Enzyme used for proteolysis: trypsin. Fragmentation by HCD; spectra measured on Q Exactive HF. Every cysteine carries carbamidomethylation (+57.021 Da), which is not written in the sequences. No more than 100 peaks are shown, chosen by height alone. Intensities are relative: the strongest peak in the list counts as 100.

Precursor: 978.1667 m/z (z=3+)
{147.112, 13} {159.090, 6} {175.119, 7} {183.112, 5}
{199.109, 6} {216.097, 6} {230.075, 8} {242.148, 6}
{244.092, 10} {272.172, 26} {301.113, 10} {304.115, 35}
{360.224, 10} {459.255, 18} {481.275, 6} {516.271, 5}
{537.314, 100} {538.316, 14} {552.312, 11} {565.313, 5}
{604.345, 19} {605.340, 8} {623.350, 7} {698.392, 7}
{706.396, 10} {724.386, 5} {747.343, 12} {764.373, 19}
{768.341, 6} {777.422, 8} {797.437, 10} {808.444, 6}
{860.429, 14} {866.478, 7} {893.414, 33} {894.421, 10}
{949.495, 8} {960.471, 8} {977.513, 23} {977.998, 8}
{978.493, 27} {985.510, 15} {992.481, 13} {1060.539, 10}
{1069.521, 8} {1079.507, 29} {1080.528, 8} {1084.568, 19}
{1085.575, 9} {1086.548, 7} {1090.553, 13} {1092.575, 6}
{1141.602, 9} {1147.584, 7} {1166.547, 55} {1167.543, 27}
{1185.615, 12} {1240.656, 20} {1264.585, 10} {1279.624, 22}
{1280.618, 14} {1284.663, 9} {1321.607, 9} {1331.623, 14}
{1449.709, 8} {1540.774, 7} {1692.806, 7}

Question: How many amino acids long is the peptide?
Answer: Length: 28 residues.

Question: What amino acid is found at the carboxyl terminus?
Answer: Residue: lysine (K).

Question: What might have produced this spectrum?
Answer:
1. VAERLEVGMVGVNEGLISSVECPFGGVK (99%)

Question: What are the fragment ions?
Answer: 147.112 [y1], 360.224 [y4], 604.345 [y6], 764.373 [y7], 893.414 [y8], 992.481 [y9], 1079.507 [y10], 1166.547 [y11], 1279.624 [y12], 1449.709 [y14], 1692.806 [y16], 698.392 [b6], 797.437 [b7], 985.510 [b9], 1084.568 [b10], 1141.602 [b11], 1240.656 [b12], 1540.774 [b15], 747.343 [y7-17], 552.312 [b5-17], 216.097 [internal-NE-28], 244.092 [internal-NE], 301.113 [internal-NEG], 894.421 [y8 iso1], 1085.575 [b10 iso1], 1167.543 [y11 iso1], 1280.618 [y12 iso1]